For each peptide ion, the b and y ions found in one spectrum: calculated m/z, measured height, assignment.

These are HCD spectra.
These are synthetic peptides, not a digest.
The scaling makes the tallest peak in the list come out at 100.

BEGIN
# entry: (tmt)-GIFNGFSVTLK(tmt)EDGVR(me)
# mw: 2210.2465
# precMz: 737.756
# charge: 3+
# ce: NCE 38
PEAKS
189.135=100 [y1] / 287.192=18 [b1] / 288.203=4 [y2] /
345.224=99 [y3] / 400.276=28 [b2] / 460.251=14 [y4] /
473.780=3 [y6 2+] / 530.322=7 [y7 2+] / 547.344=12 [b3] /
580.845=9 [y8 2+] / 589.294=4 [y5] / 630.380=3 [y9 2+] /
661.387=9 [b4] / 718.409=19 [b5] / 747.430=3 [y11 2+] /
775.941=16 [y12 2+] / 811.987=5 [b11 2+] / 832.962=6 [y13 2+] /
865.477=11 [b6] / 876.508=7 [b12 2+] / 906.496=9 [y14 2+] /
934.022=38 [b13 2+] / 946.552=12 [y6] / 952.509=8 [b7] /
962.533=8 [b14 2+] / 963.038=9 [y15 2+] / 1012.067=8 [b15 2+] /
1059.636=4 [y7] / 1160.684=8 [y8]
END

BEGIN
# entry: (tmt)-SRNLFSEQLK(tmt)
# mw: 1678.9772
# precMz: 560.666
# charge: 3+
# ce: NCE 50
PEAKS
237.155=53 [b2 2+] / 294.177=38 [b3 2+] / 317.202=26 [b1] /
350.719=10 [b4 2+] / 376.276=100 [y1] / 424.253=9 [b5 2+] /
467.769=7 [b6 2+] / 473.303=16 [b2] / 489.360=45 [y2] /
532.290=14 [b7 2+] / 587.346=10 [b3] / 596.320=3 [b8 2+] /
617.418=10 [y3] / 700.430=7 [b4] / 746.461=5 [y4] /
833.493=9 [y5] / 847.499=5 [b5] / 934.531=5 [b6] /
980.561=2 [y6] / 1063.573=14 [b7] / 1191.632=2 [b8]
END

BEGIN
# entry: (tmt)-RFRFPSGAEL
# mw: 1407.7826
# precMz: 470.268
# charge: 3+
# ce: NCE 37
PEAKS
132.102=82 [y1] / 193.639=3 [b1 2+] / 261.145=1 [y2] /
345.224=10 [b3 2+] / 386.271=5 [b1] / 418.758=6 [b4 2+] /
467.285=2 [b5 2+] / 510.801=13 [b6 2+] / 533.340=1 [b2] /
539.311=100 [b7 2+] / 574.830=49 [b8 2+] / 639.351=34 [b9 2+] /
1077.615=2 [b7]
END

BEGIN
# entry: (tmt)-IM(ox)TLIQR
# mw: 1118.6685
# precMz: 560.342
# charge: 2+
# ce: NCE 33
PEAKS
175.119=20 [y1] / 303.178=2 [y2] / 343.254=8 [b1] /
416.262=1 [y3] / 490.290=1 [b2] / 529.346=100 [y4] /
591.337=3 [b3] / 630.393=3 [y5] / 704.421=6 [b4] /
777.429=2 [y6] / 817.505=4 [b5] / 945.564=2 [b6]
END

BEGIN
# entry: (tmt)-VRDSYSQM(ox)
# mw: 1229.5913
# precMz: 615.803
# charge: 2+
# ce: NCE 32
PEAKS
166.053=53 [y1] / 294.112=7 [y2] / 344.203=7 [b4 2+] /
381.144=5 [y3] / 425.735=7 [b5 2+] / 469.251=19 [b6 2+] /
533.280=100 [b7 2+] / 600.367=31 [b3] / 631.239=7 [y5] /
850.462=17 [b5] / 937.494=22 [b6] / 1065.553=34 [b7]
END

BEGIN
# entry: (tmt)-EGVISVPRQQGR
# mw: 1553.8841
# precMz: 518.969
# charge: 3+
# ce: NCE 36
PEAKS
175.119=33 [y1] / 359.213=11 [b1] / 371.209=22 [y6 2+] /
416.234=22 [b2] / 488.258=22 [y4] / 515.303=100 [b3] /
534.324=11 [b8 2+] / 598.847=56 [y11 2+] / 628.387=56 [b4] /
690.893=33 [b11 2+] / 715.419=89 [b5] / 814.487=22 [b6]
END

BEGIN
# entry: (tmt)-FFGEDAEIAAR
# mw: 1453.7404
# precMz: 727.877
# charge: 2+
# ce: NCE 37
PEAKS
175.119=71 [y1] / 246.156=9 [y2] / 317.193=12 [y3] /
377.239=52 [b1] / 430.277=45 [y4] / 524.307=21 [b2] /
559.320=5 [y5] / 581.328=11 [b3] / 630.357=100 [y6] /
710.371=19 [b4] / 745.384=19 [y7] / 825.398=76 [b5] /
874.427=4 [y8] / 896.435=35 [b6] / 931.448=26 [y9] /
1025.478=88 [b7] / 1078.516=44 [y10] / 1138.562=14 [b8] /
1209.599=11 [b9] / 1280.636=12 [b10]
END

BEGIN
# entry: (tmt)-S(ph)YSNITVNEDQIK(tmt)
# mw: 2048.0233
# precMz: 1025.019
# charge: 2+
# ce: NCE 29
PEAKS
376.276=100 [y1] / 397.169=36 [b1] / 489.360=27 [y2] /
560.232=4 [b2] / 617.418=90 [y3] / 647.264=3 [b3] /
732.445=23 [y4] / 761.307=13 [b4] / 861.488=15 [y5] /
874.391=22 [b5] / 975.531=52 [y6] / 1074.599=19 [y7] /
1175.647=34 [y8] / 1288.731=8 [y9] / 1317.593=3 [b9] /
1402.774=6 [y10] / 1432.620=7 [b10] / 1489.806=7 [y11] /
1560.678=2 [b11] / 1652.869=6 [y12] / 1673.762=2 [b12]
END

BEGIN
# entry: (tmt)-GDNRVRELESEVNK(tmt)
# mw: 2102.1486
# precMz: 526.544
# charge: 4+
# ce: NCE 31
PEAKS
295.197=1 [y3 2+] / 352.863=2 [b7 3+] / 376.276=5 [y1] /
402.219=44 [b2] / 433.572=3 [b9 3+] / 462.583=1 [b10 3+] /
490.319=16 [y2] / 505.597=16 [b11 3+] / 529.972=1 [y11 3+] /
538.620=10 [b12 3+] / 567.986=100 [y12 3+] / 576.634=2 [b13 3+] /
589.387=5 [y3] / 716.404=1 [y10 2+] / 757.892=4 [b11 2+] /
805.462=1 [y5]
END

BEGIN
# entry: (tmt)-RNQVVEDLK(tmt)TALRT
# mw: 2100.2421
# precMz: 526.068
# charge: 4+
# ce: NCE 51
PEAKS
120.066=4 [y1] / 193.639=16 [b1 2+] / 250.661=23 [b2 2+] /
276.167=7 [y2] / 314.690=39 [b3 2+] / 364.224=23 [b4 2+] /
389.251=5 [y3] / 413.758=14 [b5 2+] / 460.288=27 [y4] /
478.280=21 [b6 2+] / 500.314=71 [b2] / 514.312=24 [b9 3+] /
516.342=14 [y7 2+] / 535.793=100 [b7 2+] / 547.994=6 [b10 3+] /
561.336=19 [y5] / 571.674=2 [b11 3+] / 573.856=5 [y8 2+] /
592.335=7 [b8 2+] / 628.373=13 [b3] / 638.377=12 [y9 2+] /
687.911=6 [y10 2+] / 727.441=10 [b4] / 770.964=3 [b9 2+] /
826.510=3 [b5] / 955.552=4 [b6] / 1070.579=14 [b7] /
1183.663=2 [b8]
END

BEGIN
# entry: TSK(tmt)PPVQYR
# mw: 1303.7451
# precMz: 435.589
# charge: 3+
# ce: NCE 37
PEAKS
175.119=20 [y1] / 189.087=3 [b2] / 331.685=11 [y5 2+] /
338.182=5 [y2] / 380.211=10 [y6 2+] / 466.241=16 [y3] /
546.345=23 [b3] / 558.840=6 [y7 2+] / 565.309=16 [y4] /
662.362=100 [y5] / 759.415=39 [y6]
END

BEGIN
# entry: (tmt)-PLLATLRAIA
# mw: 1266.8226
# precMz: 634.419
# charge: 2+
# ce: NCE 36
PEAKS
203.139=11 [y2] / 430.277=7 [y4] / 440.307=42 [b2] /
497.834=100 [b7 2+] / 533.353=53 [b8 2+] / 543.361=9 [y5] /
553.391=41 [b3] / 589.895=56 [b9 2+] / 624.428=38 [b4] /
644.409=18 [y6] / 715.446=48 [y7] / 725.476=50 [b5] /
828.530=43 [y8] / 838.560=18 [b6] / 941.614=27 [y9]
END

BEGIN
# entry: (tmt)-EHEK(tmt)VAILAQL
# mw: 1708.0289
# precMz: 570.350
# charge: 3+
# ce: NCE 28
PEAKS
132.102=11 [y1] / 260.160=17 [y2] / 331.198=7 [y3] /
444.282=3 [y4] / 491.790=5 [b4 2+] / 496.272=1 [b2] /
541.324=12 [b5 2+] / 576.843=44 [b6 2+] / 633.385=91 [b7 2+] /
675.919=3 [y10 2+] / 689.927=85 [b8 2+] / 725.445=100 [b9 2+] /
789.474=26 [b10 2+]
END